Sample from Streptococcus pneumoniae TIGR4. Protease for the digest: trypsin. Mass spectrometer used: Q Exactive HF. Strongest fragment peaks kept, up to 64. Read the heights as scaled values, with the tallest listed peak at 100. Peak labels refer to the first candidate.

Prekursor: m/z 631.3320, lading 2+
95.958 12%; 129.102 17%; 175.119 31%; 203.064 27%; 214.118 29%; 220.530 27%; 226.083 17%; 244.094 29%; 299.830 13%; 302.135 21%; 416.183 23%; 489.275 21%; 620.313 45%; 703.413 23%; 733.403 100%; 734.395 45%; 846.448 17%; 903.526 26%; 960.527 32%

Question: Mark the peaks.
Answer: 733.403 [y6] | 620.313 [y5] | 960.527 [y8] | 175.119 [y1] | 214.118 [internal VN] | 203.064 [b2] | 416.183 [b4] | 489.275 [y4] | 302.135 [b3]

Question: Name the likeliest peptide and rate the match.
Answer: {"SDVNILMTVNR": "highly likely, 90%", "SDVNIIMTVNR": "less likely, 10%"}

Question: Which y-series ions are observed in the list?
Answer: y1, y4, y5, y6 and y8.